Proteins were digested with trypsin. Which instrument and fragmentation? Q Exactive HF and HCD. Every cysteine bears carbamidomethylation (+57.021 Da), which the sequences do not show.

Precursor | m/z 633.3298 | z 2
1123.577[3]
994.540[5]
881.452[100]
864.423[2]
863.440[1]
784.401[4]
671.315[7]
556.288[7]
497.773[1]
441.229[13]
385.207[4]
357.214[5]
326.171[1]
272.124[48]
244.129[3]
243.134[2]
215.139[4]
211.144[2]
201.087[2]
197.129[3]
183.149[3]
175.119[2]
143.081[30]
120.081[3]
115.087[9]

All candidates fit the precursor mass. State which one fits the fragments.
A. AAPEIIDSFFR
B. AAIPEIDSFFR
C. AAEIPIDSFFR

AAEIPIDSFFR, candidate C. b and y ion matches: 6 for A, 6 for B and 12 for C.

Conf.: high
Marked peaks: y1 = 175.119 | y4 = 556.288 | y5 = 671.315 | y6 = 784.401 | y7 = 881.452 | y7^2 = 441.229 | y8 = 994.540 | y8^2 = 497.773 | y9 = 1123.577 | b2 = 143.081 | b3 = 272.124 | b4 = 385.207 | y7-H2O = 863.440 | y7-NH3 = 864.423 | a2 = 115.087 | a3 = 244.129 | a4 = 357.214 | internal IP-CO = 183.149 | internal AE = 201.087 | internal IP = 211.144 | internal EI-CO = 215.139 | internal EI = 243.134 | internal PID = 326.171 | Imm-F = 120.081